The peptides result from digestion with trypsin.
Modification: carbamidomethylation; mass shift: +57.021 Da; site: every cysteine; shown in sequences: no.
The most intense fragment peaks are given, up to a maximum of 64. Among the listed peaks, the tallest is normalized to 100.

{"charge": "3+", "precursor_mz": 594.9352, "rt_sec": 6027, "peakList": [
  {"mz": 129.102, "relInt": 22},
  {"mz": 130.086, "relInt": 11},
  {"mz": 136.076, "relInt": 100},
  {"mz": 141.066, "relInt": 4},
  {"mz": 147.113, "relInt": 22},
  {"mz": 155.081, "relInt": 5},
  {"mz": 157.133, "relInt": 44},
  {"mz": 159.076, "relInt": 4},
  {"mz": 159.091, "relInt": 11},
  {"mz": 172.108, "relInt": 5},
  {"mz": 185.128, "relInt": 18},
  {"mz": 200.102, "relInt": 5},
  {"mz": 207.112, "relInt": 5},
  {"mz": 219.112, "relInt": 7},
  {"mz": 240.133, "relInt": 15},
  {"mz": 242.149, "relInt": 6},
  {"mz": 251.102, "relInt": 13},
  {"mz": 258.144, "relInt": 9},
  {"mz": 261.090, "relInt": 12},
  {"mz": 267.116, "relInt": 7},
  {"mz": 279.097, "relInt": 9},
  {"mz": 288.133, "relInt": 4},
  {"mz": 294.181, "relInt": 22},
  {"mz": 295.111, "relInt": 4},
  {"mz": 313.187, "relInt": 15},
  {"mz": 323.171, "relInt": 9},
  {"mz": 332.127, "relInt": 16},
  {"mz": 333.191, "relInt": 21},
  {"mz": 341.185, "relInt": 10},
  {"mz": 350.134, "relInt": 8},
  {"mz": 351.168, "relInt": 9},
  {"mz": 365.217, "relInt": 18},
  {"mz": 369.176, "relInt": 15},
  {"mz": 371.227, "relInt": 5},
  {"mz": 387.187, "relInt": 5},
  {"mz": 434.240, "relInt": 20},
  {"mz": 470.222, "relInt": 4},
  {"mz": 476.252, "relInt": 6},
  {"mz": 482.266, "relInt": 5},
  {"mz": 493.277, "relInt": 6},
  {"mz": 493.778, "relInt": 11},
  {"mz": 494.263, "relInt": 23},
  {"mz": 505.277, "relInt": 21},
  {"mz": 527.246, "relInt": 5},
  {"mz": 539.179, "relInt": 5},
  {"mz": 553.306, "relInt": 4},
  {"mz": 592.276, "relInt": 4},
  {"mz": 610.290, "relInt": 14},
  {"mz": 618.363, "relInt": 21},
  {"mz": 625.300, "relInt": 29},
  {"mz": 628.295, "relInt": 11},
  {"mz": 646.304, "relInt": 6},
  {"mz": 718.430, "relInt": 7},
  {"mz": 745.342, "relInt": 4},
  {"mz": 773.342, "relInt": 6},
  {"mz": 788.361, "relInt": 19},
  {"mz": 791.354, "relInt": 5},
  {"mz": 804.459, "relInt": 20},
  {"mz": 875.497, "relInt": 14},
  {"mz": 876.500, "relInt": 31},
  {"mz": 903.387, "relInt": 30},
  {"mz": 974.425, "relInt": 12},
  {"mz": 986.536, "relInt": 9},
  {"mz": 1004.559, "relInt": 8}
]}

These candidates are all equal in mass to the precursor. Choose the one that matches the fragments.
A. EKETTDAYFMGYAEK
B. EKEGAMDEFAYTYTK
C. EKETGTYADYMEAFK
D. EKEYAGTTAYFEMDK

The answer is C.

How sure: confident
Fragment matches: 129.10 = y1-H2O; 130.09 = y1-NH3; 136.08 = imm(Y); 141.07 = internal TG-H2O; 147.11 = y1; 159.08 = internal TG; 219.11 = internal AF; 240.13 = b2-H2O; 251.10 = internal DY-CO; 258.14 = b2; 261.09 = internal ME; 267.12 = internal YM-CO; 279.10 = internal DY; 294.18 = y2; 295.11 = internal YM; 332.13 = internal MEA; 350.13 = internal YAD; 365.22 = y3; 369.18 = b3-H2O; 387.19 = b3; 470.22 = b4-H2O; 476.25 = y4-H2O; 494.26 = y4; 527.25 = b5-H2O; 539.18 = internal DYME; 625.30 = y5; 628.30 = b6-H2O; 646.30 = b6; 788.36 = y6; 791.35 = b7-H2O; 903.39 = y7; 974.43 = y8
Likely co-fragmented peptide: ALQASVLATWK [z=2] - 185.13 = b2; 313.19 = b3; 333.19 = y2; 434.24 = y3; 505.28 = y4; 618.36 = y5; 804.46 = y7; 875.50 = y8